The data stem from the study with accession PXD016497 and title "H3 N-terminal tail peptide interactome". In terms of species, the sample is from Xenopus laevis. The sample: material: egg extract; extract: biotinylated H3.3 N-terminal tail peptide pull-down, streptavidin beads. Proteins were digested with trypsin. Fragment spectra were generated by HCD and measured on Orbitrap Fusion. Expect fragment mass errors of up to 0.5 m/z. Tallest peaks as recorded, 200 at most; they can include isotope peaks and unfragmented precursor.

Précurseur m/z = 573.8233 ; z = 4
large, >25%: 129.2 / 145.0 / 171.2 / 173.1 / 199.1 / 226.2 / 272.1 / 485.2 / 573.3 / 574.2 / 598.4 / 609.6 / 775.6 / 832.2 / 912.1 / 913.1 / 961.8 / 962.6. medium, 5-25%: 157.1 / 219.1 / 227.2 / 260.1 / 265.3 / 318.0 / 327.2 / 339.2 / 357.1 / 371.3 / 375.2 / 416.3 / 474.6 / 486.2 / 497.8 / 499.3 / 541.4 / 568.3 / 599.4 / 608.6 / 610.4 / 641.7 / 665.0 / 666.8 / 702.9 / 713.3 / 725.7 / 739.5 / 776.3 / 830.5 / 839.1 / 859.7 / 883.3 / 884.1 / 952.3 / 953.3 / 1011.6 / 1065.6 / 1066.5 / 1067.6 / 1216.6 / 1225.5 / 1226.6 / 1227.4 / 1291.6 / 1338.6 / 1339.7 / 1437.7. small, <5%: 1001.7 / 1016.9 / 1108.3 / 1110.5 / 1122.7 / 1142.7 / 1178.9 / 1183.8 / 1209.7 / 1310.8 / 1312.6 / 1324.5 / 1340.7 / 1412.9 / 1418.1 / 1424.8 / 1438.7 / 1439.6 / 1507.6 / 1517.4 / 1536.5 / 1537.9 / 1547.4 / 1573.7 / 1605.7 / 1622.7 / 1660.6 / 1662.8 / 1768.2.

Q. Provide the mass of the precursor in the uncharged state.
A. 2291.264 Da, which is the difference m/z − 1.00728 multiplied by 4.

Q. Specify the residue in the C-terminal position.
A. K, lysine.

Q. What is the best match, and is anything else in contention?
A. TAVVVGCITDDVRIHDIPKLK
Confidence: almost certain
Competing matches: nothing close

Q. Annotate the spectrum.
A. 129.2 (y1-H2O); 145.0 (a2); 173.1 (b2); 260.1 (y2); 272.1 (b3); 357.1 (y6^2); 371.3 (b4 or y3-NH3); 485.2 (y4); 486.2 (y4+i); 499.3 (a6); 598.4 (y5); 608.6 (y16^3); 641.7 (y17^3); 775.6 (y13^2); 832.2 (y14^2); 839.1 (b16-H2O^2); 883.3 (y15^2); 912.1 (y16^2); 961.8 (y17^2); 1016.9 (b19^2); 1312.6 (b13-NH3); 1424.8 (b14-H2O); 1662.8 (y14)

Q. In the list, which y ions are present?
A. y2, y4, y5, y6, y13, y14, y15, y16 and y17.

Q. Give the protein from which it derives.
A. Large ribosomal subunit protein uL15/eL18 domain-containing protein (XELAEV_18035926mg, A0A974CHT5), residues 124 to 144 (shared; other genes: 1).

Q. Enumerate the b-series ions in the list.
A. b2, b3 and b19.

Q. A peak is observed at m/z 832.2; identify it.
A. Assignment for m/z 832.2: y14^2, i.e. the last 14 residues (ITDDVRIHDIPKLK), charge 2+.